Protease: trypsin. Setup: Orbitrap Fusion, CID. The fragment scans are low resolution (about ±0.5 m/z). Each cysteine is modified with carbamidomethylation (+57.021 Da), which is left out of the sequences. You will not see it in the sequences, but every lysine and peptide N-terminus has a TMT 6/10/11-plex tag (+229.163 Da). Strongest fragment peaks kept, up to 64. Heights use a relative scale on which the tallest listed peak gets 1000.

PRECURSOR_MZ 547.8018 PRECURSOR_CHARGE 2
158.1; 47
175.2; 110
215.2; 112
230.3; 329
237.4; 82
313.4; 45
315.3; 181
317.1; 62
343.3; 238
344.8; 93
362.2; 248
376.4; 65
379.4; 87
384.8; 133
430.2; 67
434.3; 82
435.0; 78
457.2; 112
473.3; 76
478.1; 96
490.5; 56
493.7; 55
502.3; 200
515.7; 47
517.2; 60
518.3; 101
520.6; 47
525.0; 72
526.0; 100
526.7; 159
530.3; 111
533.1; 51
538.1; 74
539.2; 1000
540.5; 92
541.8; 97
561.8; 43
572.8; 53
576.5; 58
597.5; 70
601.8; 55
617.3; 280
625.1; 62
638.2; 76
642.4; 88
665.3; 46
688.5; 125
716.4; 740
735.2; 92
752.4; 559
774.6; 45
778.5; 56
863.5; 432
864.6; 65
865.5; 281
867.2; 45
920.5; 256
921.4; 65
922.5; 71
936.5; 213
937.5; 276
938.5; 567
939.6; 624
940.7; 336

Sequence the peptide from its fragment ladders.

Neutral precursor mass: 1093.589 Da, from m/z 547.8018 at charge 2+.

y series, reading in from the C-terminus, initial value water plus a proton (19.018):
y1 175.2: +156.2 = R
y3 379.4: +204.2 = a gap, perhaps F + G, or G + M(+15.99)
y5 638.2: +258.8 = a gap, perhaps C(+57.02) + V, or M + Q
y6 752.4: +114.2 = N
Taking the last y ion from MH+ leaves 342.2 = L/I with the terminal +229.16

We read the b series from the N-terminus, starting from a proton (1.007):
b1 343.3: +342.3 = L/I with the terminal +229.16
b2 457.2: +113.9 = N
b3 617.3: +160.1 = C(+57.02)
b4 716.4: +99.1 = V
b5 863.5: +147.1 = F
b6 920.5: +57.0 = G
The gap from the last b ion to the whole peptide (MH+, less water) is 156.1, which corresponds to R

With a calculated mass of 1093.591 Da, INCVFGR is the matched peptide. The mass differences alone cannot distinguish L from I.

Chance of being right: 0.99
Ions assigned:
| m/z | ion |
|---|---|
| 175.2 | y1 |
| 379.4 | y3 |
| 638.2 | y5 |
| 752.4 | y6 |
| 343.3 | b1 |
| 457.2 | b2 |
| 617.3 | b3 |
| 716.4 | b4 |
| 863.5 | b5 |
| 920.5 | b6 |
| 158.1 | y1-NH3 |
| 362.2 | y3-NH3 |
| 315.3 | a1 |
| 539.2 | prec-H2O++ |
| 864.6 | b5 isotope |
| 921.4 | b6 isotope |